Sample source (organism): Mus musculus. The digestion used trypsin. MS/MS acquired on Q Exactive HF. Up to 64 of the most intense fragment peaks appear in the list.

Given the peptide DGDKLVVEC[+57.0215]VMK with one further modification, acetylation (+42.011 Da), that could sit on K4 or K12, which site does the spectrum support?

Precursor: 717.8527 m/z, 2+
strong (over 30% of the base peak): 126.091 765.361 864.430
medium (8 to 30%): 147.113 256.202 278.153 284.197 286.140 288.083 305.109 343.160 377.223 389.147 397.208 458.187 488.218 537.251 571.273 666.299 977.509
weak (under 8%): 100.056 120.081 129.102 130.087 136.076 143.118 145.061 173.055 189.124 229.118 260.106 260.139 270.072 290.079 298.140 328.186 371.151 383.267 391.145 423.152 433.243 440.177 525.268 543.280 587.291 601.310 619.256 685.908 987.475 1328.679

Site assignment: K4 (DGDK[+42.0106]LVVEC[+57.0215]VMK). Judged by b4 at 458.187, y6 at 765.361 and y7 at 864.430, the fit is to K4 and not to K12.

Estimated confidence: secure
Explained peaks:
ion	m/z
immonium K(ac)-17	126.09
y1-18	129.10
y1-17	130.09
immonium K(ac)	143.12
a2	145.06
y1	147.11
b2	173.06
int VE	229.12
int K[+42.0106]L-28	256.20
int C[+57.0215]V	260.11
b3-18	270.07
y2	278.15
int K[+42.0106]L	284.20
int DK[+42.0106]	286.14
b3	288.08
int EC[+57.0215]	290.08
int VVE	328.19
int GDK[+42.0106]	343.16
y3	377.22
int K[+42.0106]LV	383.27
int VEC[+57.0215]	389.15
int C[+57.0215]VM	391.15
b4-18	440.18
b4	458.19
int VVEC[+57.0215]	488.22
y4	537.25
a5	543.28
b5	571.27
y5	666.30
y6	765.36
y7	864.43
y8	977.51